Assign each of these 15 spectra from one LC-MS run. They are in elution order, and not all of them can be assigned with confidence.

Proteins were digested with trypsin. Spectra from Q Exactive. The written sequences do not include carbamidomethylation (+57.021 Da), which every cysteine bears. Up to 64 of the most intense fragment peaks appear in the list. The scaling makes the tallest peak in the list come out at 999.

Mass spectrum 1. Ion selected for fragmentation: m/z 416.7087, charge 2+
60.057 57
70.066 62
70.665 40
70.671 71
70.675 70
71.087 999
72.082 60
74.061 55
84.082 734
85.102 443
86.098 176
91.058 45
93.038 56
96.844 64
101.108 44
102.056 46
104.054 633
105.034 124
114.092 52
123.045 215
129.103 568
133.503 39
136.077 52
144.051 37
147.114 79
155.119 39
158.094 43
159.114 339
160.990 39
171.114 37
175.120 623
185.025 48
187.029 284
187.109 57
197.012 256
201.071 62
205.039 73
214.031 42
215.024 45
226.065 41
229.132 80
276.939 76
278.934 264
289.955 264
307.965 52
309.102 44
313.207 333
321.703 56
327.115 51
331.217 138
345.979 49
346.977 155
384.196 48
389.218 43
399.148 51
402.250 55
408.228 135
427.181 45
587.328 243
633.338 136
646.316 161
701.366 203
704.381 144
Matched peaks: nothing assigned
Rank 1: unknown
Measured neutral mass: 831.403 Da

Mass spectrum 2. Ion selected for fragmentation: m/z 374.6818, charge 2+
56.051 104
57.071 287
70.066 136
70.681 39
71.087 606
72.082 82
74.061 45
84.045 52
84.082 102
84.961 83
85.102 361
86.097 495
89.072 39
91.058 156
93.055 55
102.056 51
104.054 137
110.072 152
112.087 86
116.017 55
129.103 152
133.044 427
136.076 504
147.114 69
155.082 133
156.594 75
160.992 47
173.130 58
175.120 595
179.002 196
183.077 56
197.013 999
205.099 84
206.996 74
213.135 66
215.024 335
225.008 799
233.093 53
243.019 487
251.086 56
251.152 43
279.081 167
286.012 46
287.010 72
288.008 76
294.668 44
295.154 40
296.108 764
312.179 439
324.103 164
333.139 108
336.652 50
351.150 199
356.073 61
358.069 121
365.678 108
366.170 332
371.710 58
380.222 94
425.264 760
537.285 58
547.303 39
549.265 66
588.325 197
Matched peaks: nothing assigned
Rank 1: no reliable match
Measured neutral mass: 747.349 Da

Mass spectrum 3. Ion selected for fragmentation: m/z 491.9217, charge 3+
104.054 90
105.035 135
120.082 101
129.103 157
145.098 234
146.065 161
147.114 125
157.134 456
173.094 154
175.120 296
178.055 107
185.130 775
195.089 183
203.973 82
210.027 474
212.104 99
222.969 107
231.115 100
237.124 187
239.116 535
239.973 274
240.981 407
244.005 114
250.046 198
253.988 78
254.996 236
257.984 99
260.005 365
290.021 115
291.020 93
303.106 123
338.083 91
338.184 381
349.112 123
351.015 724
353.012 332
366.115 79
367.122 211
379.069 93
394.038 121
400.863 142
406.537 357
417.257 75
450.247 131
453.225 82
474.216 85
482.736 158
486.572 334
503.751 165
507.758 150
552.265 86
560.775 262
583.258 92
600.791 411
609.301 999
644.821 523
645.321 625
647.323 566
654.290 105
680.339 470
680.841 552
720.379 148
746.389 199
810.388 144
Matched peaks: nothing assigned
Rank 1: no peptide assigned
Measured neutral mass: 1472.743 Da

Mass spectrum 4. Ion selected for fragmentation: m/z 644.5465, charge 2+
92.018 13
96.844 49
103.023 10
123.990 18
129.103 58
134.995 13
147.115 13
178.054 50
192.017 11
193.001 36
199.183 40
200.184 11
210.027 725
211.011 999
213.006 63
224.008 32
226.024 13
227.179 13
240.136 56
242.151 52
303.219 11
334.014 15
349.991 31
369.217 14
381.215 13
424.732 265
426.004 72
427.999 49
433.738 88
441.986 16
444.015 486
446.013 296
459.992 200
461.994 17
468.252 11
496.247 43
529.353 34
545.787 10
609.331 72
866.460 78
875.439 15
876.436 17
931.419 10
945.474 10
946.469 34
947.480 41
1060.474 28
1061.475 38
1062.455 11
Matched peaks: nothing assigned
Rank 1: no peptide assigned
Measured neutral mass: 1287.078 Da

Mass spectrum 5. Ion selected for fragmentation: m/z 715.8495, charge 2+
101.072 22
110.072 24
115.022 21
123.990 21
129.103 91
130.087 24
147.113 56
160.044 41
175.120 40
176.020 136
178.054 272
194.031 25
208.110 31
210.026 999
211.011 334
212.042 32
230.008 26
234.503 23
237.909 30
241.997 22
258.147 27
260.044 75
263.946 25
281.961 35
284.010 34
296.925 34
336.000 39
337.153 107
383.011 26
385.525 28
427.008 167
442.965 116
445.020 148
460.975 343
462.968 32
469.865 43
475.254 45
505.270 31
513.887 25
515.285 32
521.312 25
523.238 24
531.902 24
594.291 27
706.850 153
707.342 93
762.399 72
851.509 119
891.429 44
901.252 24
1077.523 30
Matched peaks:
m/z 101.072: a1
m/z 129.103: y1-H2O
m/z 130.087: y1-NH3
m/z 147.113: y1
m/z 208.110: b2-H2O
m/z 258.147: y2-NH3
m/z 337.153: b3-NH3
m/z 475.254: y4
m/z 523.238: b4-NH3
m/z 594.291: y10-H2O^2
m/z 706.850: p-H2O^2
m/z 707.342: p-NH3^2
m/z 762.399: y7
m/z 1077.523: y9
Rank 1: QPQWESTVAEQK - 90%
Mods: none; Molecular formula: C62H95N17O22; Calculated mass: 1429.6838 Da; Mass error: +0.5 ppm; Backbone bonds with an ion: 4 of 11; Measured neutral mass: 1429.684 Da

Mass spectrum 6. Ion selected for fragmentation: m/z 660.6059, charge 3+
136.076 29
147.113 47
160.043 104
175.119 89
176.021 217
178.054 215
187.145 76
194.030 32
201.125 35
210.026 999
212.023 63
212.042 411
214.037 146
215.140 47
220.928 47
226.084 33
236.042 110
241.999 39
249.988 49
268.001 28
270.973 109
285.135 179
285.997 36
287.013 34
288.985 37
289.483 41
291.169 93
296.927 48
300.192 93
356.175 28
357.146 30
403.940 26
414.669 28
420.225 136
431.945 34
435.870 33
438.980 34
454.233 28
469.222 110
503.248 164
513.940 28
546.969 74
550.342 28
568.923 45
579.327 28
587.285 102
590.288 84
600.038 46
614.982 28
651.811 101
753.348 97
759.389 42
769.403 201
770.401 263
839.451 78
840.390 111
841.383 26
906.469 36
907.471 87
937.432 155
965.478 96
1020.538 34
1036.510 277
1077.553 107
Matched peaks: nothing assigned
Rank 1: no reliable match
Measured neutral mass: 1978.796 Da

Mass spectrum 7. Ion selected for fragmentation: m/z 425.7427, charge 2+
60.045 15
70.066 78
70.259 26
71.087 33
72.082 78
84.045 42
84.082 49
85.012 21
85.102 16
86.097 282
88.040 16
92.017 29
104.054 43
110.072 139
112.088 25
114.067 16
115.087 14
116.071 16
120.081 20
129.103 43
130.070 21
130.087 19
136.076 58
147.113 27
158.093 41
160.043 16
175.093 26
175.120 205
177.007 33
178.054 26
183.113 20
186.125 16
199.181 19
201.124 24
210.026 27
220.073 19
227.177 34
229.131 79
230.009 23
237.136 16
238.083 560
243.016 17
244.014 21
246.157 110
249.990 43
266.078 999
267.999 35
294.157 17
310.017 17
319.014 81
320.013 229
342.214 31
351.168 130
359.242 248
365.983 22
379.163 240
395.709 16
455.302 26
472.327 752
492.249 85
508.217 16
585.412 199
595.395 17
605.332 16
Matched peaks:
m/z 60.045: a1
m/z 86.097: imm(L/I)
m/z 112.088: imm(R-NH3)
m/z 136.076: imm(Y)
m/z 158.093: y1-NH3
m/z 175.120: y1
m/z 183.113: b2-H2O
m/z 201.124: b2
m/z 229.131: y2-NH3
m/z 246.157: y2
m/z 342.214: y3-NH3
m/z 359.242: y3
m/z 492.249: b5
m/z 605.332: b6
Rank 1: SIGAYLAR - 40%
Measured neutral mass: 849.471 Da

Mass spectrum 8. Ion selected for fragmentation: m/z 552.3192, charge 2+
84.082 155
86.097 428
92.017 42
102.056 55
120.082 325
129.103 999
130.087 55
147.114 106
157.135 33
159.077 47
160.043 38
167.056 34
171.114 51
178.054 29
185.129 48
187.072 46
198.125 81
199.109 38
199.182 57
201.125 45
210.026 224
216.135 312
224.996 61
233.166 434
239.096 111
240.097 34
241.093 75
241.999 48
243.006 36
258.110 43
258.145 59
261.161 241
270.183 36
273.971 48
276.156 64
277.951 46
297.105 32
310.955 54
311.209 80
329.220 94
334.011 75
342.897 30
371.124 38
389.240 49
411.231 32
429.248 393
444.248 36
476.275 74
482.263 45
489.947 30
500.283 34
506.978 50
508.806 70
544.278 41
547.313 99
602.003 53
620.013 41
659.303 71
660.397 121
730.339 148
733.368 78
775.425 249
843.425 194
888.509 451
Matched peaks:
m/z 84.082: imm(K-NH3)
m/z 86.097: imm(L/I)
m/z 102.056: imm(E)
m/z 129.103: y1-H2O
m/z 130.087: y1-NH3
m/z 147.114: y1
m/z 258.145: y2-H2O
m/z 276.156: y2
m/z 389.240: y3
m/z 444.248: y8-NH3^2
Rank 1: KAVSDLTLEK - 25%
Measured neutral mass: 1102.624 Da

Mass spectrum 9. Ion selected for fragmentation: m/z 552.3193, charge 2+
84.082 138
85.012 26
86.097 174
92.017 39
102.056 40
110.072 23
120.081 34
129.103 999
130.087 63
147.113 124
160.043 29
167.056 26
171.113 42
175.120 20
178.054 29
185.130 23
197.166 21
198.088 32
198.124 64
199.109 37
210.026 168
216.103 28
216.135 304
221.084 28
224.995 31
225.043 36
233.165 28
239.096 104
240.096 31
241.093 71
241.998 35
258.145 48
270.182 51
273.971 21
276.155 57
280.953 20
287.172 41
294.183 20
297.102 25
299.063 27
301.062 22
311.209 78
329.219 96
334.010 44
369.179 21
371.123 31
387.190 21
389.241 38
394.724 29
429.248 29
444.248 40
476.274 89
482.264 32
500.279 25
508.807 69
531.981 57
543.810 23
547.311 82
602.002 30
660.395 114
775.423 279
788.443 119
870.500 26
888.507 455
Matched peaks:
m/z 84.082: imm(K-NH3)
m/z 86.097: imm(L/I)
m/z 102.056: imm(E)
m/z 129.103: y1-H2O
m/z 130.087: y1-NH3
m/z 147.113: y1
m/z 258.145: y2-H2O
m/z 276.155: y2
m/z 389.241: y3
m/z 444.248: y8-NH3^2
m/z 543.810: p-NH3^2
Rank 1: KAVSDLTLEK - 45%
Measured neutral mass: 1102.624 Da

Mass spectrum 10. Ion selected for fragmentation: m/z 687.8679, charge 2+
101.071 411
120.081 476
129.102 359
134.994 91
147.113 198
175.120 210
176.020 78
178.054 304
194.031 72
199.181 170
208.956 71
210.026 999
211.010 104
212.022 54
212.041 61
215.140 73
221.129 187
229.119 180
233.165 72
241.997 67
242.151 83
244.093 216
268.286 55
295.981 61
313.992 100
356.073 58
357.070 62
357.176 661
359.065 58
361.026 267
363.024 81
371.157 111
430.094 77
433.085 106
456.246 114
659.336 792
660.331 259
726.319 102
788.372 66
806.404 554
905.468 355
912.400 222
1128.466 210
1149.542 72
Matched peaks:
m/z 101.071: imm(Q)
m/z 120.081: imm(F)
m/z 129.102: y1-H2O
m/z 147.113: y1
m/z 229.119: b2
m/z 357.176: b3
m/z 371.157: internal-PSAD
m/z 456.246: internal-DQLV
m/z 659.336: y7
m/z 806.404: y8
m/z 905.468: y9
Rank 1: IDQLVFPSADAAK - 95%
Mods: none; Molecular formula: C62H99N15O20; Calculated mass: 1373.7191 Da; Mass error: +1.6 ppm; Backbone bonds with an ion: 6 of 12; Measured neutral mass: 1373.721 Da

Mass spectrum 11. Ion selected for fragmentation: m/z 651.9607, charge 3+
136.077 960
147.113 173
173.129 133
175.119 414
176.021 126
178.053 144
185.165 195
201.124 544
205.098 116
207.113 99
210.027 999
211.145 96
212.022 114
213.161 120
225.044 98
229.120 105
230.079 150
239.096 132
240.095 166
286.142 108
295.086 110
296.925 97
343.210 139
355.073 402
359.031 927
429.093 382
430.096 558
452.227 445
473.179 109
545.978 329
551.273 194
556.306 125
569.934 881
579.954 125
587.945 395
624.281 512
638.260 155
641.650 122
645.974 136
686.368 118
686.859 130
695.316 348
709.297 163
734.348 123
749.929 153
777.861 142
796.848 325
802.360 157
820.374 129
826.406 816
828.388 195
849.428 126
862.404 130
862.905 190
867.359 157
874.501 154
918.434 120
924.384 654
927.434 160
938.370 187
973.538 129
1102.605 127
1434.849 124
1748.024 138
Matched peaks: nothing assigned
Rank 1: not identified
Measured neutral mass: 1952.860 Da

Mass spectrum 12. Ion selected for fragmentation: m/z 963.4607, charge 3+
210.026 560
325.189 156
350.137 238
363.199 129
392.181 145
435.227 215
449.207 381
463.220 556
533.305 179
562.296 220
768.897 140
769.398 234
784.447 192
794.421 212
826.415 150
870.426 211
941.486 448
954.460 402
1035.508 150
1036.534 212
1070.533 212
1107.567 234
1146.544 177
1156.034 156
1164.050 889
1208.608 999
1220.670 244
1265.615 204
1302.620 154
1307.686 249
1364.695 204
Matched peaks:
m/z 325.189: internal-PVQ
m/z 350.137: internal-DYA
m/z 363.199: y3
m/z 392.181: b3
m/z 435.227: a4
m/z 449.207: internal-DYAV
m/z 463.220: b4
m/z 533.305: y5
m/z 562.296: b5
m/z 794.421: y7
m/z 941.486: y8
m/z 1070.533: y9
m/z 1164.050: y20^2
Rank 1: IDYAVPVQKEDTDDTQEFNFGISTR - 90%
Mods: none; Molecular formula: C126H190N32O46; Calculated mass: 2887.3512 Da; Mass error: +3.1 ppm; Backbone bonds with an ion: 8 of 24; Measured neutral mass: 2887.360 Da

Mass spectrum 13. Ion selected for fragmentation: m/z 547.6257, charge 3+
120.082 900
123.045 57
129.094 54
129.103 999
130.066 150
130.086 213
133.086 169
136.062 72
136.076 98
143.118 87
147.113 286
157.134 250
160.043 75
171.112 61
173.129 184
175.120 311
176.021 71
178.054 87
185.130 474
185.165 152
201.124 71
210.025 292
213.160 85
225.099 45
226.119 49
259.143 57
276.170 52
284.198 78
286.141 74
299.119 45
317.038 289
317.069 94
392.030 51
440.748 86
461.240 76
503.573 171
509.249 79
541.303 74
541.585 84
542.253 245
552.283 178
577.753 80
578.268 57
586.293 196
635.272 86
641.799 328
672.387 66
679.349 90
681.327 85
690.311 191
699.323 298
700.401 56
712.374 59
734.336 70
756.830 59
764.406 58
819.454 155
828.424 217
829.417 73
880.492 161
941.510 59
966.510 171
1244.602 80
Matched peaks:
m/z 129.103: y1-H2O
m/z 130.086: y1-NH3
m/z 147.113: y1
m/z 157.134: a2
m/z 185.130: b2
m/z 201.124: y2-NH3
m/z 284.198: b3
m/z 286.141: internal-LGD
m/z 586.293: y6
m/z 679.349: y13^2
m/z 712.374: b14^2
m/z 764.406: y15^2
m/z 828.424: y8
m/z 941.510: y9
m/z 1244.602: y12
Rank 1: IAVLGDMLELGSHSAK - 95%
Mods: none; Molecular formula: C71H121N19O23S; Calculated mass: 1639.8603 Da; Mass error: -3.1 ppm; Backbone bonds with an ion: 9 of 15; Measured neutral mass: 1639.855 Da

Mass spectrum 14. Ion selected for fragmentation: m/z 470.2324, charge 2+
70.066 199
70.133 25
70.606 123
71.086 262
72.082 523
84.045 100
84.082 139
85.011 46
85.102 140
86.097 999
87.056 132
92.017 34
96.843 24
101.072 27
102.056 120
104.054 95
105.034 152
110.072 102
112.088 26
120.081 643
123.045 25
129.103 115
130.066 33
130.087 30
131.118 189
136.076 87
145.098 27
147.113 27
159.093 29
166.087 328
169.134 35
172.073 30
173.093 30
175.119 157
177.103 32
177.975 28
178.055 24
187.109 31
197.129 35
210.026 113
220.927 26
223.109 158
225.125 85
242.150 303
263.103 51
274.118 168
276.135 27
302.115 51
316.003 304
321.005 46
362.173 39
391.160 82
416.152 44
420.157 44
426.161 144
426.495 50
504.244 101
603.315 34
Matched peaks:
m/z 72.082: imm(V)
m/z 84.045: imm(Q-NH3)
m/z 86.097: imm(L/I)
m/z 87.056: imm(N)
m/z 101.072: imm(Q)
m/z 120.081: imm(F)
m/z 166.087: y1
m/z 172.073: internal-NG
m/z 223.109: y2
m/z 225.125: b2-NH3
m/z 242.150: b2
m/z 263.103: internal-FD
m/z 276.135: internal-QF
m/z 362.173: internal-FDV
m/z 391.160: internal-QFD
m/z 504.244: b4
m/z 603.315: b5
Rank 1: LQFDVNGF - 75%
Measured neutral mass: 938.450 Da

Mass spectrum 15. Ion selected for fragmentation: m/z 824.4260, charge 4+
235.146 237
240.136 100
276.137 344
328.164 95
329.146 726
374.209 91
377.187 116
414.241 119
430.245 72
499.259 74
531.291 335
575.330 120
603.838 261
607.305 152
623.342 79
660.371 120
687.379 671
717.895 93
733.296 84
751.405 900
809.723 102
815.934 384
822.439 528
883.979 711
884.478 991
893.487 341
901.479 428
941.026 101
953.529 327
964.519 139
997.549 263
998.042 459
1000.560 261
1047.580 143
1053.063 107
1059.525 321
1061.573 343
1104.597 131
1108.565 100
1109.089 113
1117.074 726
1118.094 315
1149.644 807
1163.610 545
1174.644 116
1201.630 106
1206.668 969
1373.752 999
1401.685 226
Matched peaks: nothing assigned
Rank 1: none found
Measured neutral mass: 3293.675 Da